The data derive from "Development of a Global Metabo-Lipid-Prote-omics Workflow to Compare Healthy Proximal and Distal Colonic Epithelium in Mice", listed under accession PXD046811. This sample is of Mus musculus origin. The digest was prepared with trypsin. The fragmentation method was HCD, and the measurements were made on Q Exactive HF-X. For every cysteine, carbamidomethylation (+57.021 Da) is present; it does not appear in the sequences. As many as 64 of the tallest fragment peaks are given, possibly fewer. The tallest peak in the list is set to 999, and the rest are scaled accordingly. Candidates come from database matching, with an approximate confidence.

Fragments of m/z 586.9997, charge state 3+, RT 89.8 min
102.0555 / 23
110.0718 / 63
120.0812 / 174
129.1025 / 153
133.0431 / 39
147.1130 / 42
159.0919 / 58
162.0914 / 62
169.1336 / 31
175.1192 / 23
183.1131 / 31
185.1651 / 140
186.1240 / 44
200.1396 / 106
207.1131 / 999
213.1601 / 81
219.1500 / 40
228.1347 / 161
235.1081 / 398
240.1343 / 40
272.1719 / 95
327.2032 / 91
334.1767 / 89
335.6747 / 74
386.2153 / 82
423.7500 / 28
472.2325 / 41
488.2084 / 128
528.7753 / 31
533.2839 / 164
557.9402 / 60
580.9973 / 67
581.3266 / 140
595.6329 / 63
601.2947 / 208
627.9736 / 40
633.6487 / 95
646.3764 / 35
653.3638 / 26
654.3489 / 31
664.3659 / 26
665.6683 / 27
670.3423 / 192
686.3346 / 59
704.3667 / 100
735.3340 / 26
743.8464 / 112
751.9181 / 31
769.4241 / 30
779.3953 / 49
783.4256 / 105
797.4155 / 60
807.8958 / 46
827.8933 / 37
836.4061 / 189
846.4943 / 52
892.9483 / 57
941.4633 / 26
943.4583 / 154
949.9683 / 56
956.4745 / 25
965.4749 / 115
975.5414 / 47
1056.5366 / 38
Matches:
1. QKVDSLLESLEKIEK: 90%
PTMs: none | Molecular formula: C77H135N19O27 | Precursor error: -0.1 ppm | Matched intensity: 15% | Protein: Heterogeneous nuclear ribonucleoproteins C1/C2 (Hnrnpc, Q9Z204) | Location: 206-220 | Species: Mus musculus | Measured neutral mass: 1757.977 Da | Order not shown by the fragments: Q1-K2, V3-L7, S9-L10, E11-E14
What each peak is: 102.0555 [imm(E)], 120.0812 [b2-H2O 2+], 129.1025 [y1-H2O], 147.1130 [y1], 240.1343 [b2-NH3], 423.7500 [y7 2+], 580.9973 [p-H2O 3+], 581.3266 [p-NH3 3+], 646.3764 [y5], 653.3638 [b6-H2O], 654.3489 [b6-NH3], 751.9181 [y13 2+], 846.4943 [y7], 975.5414 [y8]
Apparently also in the isolation window: SFVLNLGKDSNNLCLHFNPR (4+, m/z 587.05): 175.1192 [y1], 235.1081 [b2], 272.1719 [y2], 334.1767 [b3], 386.2153 [y3], 533.2839 [y4], 670.3423 [y5], 783.4256 [y6], 943.4583 [y7], 1056.5366 [y8]